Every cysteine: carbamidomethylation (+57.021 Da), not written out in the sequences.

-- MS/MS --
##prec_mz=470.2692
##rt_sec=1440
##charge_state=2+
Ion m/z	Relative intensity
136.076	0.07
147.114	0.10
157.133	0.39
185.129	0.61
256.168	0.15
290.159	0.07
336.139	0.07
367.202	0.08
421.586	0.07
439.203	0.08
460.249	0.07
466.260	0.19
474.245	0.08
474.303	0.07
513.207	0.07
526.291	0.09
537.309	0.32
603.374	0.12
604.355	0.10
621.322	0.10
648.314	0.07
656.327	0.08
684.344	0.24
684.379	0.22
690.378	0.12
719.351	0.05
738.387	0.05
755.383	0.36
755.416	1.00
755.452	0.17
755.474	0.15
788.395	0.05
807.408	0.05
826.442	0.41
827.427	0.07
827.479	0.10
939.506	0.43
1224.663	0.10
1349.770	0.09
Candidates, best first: {"LAAFAVGYK": 0.99}
Molecular formula: C46H70N10O11; Explained intensity: 44%; Measured neutral mass: 938.524 Da; Residues the ladder does not order: L1-A2, A5-V6, G7-Y8
Assigned peaks: 136.076 Y immonium; 147.114 y1; 157.133 a2; 185.129 b2; 256.168 b3; 367.202 y3; 537.309 y5; 684.379 y6; 738.387 y7-NH3; 755.416 y7

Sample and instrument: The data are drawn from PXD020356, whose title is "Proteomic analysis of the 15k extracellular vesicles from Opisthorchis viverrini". The analysed material came from Opisthorchis viverrini. Experimental condition: material: extracellular vesicles pelleting at 15,000 g (microvesicles); extract: EV cargo (luminal) proteins. The enzyme used for digestion was trypsin. Spectra were acquired on TripleTOF 6600.